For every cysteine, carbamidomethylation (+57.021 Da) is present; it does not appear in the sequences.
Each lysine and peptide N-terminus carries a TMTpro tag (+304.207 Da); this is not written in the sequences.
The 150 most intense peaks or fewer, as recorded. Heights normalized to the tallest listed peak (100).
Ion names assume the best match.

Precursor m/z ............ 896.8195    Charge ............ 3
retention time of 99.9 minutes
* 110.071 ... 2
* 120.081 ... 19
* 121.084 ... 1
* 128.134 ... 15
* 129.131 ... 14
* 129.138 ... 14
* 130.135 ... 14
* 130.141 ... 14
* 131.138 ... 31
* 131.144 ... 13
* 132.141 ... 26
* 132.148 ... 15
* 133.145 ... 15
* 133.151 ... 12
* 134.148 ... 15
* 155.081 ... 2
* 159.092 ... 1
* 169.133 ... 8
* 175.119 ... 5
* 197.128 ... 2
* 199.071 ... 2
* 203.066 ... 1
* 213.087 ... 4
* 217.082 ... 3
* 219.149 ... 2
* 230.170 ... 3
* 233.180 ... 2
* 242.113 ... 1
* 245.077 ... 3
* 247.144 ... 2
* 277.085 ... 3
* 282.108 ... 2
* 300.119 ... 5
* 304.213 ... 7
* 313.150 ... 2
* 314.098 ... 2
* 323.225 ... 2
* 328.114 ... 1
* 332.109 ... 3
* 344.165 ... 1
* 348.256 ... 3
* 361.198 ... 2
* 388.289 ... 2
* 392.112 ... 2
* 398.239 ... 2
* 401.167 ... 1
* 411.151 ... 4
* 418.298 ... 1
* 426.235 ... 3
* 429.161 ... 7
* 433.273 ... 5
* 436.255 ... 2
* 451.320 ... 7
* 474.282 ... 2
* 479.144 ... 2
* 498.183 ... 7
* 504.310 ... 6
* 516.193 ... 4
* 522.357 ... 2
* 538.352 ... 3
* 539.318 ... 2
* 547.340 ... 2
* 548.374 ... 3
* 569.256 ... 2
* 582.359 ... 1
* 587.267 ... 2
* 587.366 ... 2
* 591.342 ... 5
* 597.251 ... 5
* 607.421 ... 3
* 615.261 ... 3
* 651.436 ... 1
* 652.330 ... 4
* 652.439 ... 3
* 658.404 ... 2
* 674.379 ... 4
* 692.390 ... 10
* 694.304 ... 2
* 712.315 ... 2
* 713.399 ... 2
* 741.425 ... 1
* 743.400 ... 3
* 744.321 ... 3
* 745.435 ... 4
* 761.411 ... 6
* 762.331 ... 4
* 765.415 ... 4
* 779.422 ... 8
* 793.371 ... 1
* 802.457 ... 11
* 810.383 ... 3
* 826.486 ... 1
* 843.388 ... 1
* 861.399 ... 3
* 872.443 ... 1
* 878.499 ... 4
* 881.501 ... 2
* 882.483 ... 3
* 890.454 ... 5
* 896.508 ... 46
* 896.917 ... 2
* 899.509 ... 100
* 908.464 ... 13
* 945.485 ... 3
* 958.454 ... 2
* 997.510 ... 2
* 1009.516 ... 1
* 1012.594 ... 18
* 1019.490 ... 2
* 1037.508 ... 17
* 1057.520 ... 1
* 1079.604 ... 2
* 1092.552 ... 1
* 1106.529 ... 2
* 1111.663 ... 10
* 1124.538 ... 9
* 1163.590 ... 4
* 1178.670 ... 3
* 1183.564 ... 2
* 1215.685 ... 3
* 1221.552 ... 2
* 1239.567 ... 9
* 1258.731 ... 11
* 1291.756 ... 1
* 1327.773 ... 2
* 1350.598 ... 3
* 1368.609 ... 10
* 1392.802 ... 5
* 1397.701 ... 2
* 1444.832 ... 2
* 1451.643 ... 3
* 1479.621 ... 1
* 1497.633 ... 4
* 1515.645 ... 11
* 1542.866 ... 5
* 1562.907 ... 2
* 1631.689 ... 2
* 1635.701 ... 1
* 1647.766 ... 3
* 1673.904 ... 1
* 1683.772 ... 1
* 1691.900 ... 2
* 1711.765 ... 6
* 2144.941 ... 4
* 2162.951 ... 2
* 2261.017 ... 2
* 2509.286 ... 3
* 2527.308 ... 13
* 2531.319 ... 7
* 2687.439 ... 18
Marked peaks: 175.119 y1, 607.421 y2, 304.213 y2 2+, 1079.604 y6, 1178.670 y7, 1291.756 y8, 1392.802 y9, 1562.907 y11, 436.255 b1, 652.330 b3, 765.415 b4, 997.510 b6, 1183.564 b8, 1397.701 b10, 128.134 tag reporter, 129.131 tag reporter, 129.138 tag reporter, 130.135 tag reporter, 130.141 tag reporter, 131.138 tag reporter, 131.144 tag reporter, 132.141 tag reporter, 132.148 tag reporter, 133.145 tag reporter, 133.151 tag reporter, 134.148 tag reporter
First choice: MTDIMTEGITIVEDIN[+0.9840]KR (85%); or other (15%)
Modifications: deamidation on N16; Mass error: -0.2 ppm; Explained intensity: 28%; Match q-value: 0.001; Protein's organism: Rattus norvegicus; Residues the ladder does not order: T2-D3, M5-T6, E13-N16

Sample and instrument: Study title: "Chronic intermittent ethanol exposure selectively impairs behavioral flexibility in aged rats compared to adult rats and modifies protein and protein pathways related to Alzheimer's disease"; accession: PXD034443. This one is from Rattus norvegicus. Conditions of this sample: material: hippocampus; time: aged (70 weeks old at start); tmt mix: ethanol gavage and water gavage rats; fraction: 23. Cleaved with trypsin. The instrument used was Q Exactive HF.